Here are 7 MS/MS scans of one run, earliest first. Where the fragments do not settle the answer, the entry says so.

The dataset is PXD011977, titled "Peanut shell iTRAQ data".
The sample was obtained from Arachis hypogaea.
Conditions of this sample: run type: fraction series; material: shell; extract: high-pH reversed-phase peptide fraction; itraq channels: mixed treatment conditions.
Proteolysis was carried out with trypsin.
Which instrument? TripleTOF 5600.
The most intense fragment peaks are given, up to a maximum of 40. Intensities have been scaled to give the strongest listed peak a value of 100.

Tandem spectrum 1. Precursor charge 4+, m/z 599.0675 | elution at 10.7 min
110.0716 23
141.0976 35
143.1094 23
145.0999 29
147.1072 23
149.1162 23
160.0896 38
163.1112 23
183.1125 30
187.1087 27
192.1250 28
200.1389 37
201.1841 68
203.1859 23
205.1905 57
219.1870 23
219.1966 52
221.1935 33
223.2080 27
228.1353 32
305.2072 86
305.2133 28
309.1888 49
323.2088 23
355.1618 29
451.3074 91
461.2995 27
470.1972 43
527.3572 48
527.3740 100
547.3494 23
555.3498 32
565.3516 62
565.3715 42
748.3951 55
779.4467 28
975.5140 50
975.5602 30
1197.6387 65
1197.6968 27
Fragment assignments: y2 at 565.35; y4 at 779.45; b2 at 228.14; b6 at 975.56; y2-H2O at 547.35; a2 at 200.14; intact tag at 305.21
Candidate: NLGEEK(+304.21)PAGEDVADVNK(+304.21)
Match probability: 0.55
Also possible: something else (prob. 0.45)

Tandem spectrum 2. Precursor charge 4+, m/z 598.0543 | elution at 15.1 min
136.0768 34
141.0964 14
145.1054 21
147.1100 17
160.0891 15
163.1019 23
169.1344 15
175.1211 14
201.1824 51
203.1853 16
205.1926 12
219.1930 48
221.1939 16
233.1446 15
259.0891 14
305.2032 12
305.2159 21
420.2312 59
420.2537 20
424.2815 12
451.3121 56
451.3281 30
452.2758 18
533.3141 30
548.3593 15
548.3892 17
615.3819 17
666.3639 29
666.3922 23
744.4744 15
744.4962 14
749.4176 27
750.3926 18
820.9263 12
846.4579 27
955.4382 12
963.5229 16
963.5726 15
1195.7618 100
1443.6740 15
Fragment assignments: no ion series assigned
Candidate: unidentified

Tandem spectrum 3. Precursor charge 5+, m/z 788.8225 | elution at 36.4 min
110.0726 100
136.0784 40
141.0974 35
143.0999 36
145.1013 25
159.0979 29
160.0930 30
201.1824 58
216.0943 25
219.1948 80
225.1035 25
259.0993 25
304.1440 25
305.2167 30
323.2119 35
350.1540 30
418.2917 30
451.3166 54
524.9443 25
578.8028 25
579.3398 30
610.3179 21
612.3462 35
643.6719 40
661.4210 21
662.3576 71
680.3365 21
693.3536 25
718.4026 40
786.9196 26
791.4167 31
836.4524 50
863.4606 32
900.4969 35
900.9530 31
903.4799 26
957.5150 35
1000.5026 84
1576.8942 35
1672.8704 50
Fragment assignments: y9 at 903.48; y10 at 1000.50; y11++ at 578.80; y16++ at 836.45; b1 at 418.29; b3 at 662.36; b4 at 791.42; b5++ at 612.35; b7++ at 718.40; b8++ at 786.92; b8+++ at 524.94; b11+++ at 643.67; imm(H) at 110.07
Candidate: (+304.21)-LEDEK(+304.21)PDHIENVLQSSLIDRPAGAISSQNR
Match probability: 0.90

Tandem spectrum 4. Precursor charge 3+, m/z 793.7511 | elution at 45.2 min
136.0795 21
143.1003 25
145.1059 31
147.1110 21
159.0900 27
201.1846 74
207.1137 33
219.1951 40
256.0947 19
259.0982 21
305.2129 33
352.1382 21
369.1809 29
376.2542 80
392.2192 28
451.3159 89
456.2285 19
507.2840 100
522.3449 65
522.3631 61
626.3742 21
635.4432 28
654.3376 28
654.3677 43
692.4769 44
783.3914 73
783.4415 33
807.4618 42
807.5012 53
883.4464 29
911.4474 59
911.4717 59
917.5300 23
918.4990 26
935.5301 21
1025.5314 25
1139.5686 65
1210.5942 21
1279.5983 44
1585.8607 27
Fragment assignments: y1 at 451.32; y2 at 522.36; y3 at 635.44; y5 at 807.50; y6 at 935.53; b1 at 376.25; b2 at 507.28; b3 at 654.37; b4 at 783.39; b5 at 911.47; b7 at 1139.57; b8 at 1210.59; a3 at 626.37; intact tag at 305.21
Candidate: (+304.21)-AMFEQIDASFQN(+0.98)GLAK(+304.21)
Match probability: 0.75
Also possible: (+304.21)-AMFEQIDASFQNGLAK(+304.21) isolated at M+1 (prob. 0.15)
The 1 Da shift has two readings: isotope or deamidation.

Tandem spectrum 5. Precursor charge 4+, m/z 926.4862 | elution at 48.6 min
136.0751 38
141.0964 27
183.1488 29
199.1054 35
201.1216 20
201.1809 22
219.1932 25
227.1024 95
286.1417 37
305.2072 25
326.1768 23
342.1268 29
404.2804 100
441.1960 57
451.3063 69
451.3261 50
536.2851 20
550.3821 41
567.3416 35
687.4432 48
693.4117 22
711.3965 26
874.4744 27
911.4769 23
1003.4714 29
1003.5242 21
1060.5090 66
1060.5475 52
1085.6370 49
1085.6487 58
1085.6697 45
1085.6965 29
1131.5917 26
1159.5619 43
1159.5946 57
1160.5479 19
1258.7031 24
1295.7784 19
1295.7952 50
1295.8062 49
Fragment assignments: y1 at 451.33; y2 at 550.38; y3 at 687.44; y7 at 1085.67; y9 at 1295.80; b1 at 404.28; b2 at 567.34; b4 at 711.40; b5 at 874.47; b7 at 1060.51; b8 at 1159.59; a8 at 1131.59; int EGV at 286.14; int EDP at 342.13; int VEDP at 441.20; int PTSLH at 536.29; imm(Y) at 136.08
Candidate: (+304.21)-VYGSYEGVVEDPEVDAVYMPLPTSLHVK(+304.21) isolated at M+1
Match probability: 0.90

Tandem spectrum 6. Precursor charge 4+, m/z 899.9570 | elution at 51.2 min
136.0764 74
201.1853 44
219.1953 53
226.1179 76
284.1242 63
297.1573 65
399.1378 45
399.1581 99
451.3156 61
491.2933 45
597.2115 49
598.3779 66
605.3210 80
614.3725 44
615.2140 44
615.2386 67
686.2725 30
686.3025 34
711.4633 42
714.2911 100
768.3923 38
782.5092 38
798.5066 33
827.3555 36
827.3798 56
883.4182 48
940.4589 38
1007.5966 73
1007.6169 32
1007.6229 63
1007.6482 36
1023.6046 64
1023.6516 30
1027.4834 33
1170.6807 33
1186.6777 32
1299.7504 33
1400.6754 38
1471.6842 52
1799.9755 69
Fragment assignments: y1 at 451.32; y2 at 598.38; y3 at 711.46; y4 at 782.51; y6 at 1023.60; y7 at 1186.68; y8 at 1299.75; b1 at 491.29; b2 at 605.32; b3 at 768.39; b4 at 883.42; b5 at 940.46; b6 at 1027.48; b11 at 1471.68; int APG at 226.12; int PGE at 284.12; imm(Y) at 136.08
Candidate: (+304.21)-WNYDGSSTGQAPGEDSEVILYP(+15.99)QAIFK(+304.21)
Match probability: 0.35
Also possible: (+304.21)-WNYDGSSTGQAP(+15.99)GEDSEVILYPQAIFK(+304.21) (prob. 0.35); something else (prob. 0.30)
The doubt is over which residue is modified.

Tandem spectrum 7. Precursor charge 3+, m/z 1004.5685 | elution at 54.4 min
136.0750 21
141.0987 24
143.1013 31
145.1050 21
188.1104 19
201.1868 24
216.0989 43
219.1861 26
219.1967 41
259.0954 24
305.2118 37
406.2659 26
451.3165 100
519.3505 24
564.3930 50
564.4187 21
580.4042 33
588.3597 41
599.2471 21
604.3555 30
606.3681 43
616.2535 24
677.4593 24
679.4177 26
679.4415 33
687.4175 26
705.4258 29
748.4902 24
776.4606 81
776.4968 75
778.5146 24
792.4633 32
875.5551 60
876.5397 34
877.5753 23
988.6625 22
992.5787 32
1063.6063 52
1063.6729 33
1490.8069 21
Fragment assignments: y1 at 451.32; y2 at 564.39; y3 at 679.42; y4 at 778.51; y5 at 877.58; b1 at 406.27; b2 at 519.35; b3 at 606.37; b5 at 776.50; b6 at 875.56; y10-H2O++ at 687.42; b3-H2O at 588.36; a5 at 748.49; intact tag at 305.21
Candidate: (+304.21)-TLSVAVTNEN(+0.98)GDITTIAQVVDLK(+304.21) isolated at M+1
Match probability: 0.45
Also possible: (+304.21)-TLSVAVTNENGDITTIAQVVDLK(+304.21) isolated at M+2 (prob. 0.35); (+304.21)-TLSVAVTN(+0.98)ENGDITTIAQVVDLK(+304.21) isolated at M+1 (prob. 0.05)
The 1 Da shift has two readings: isotope or deamidation.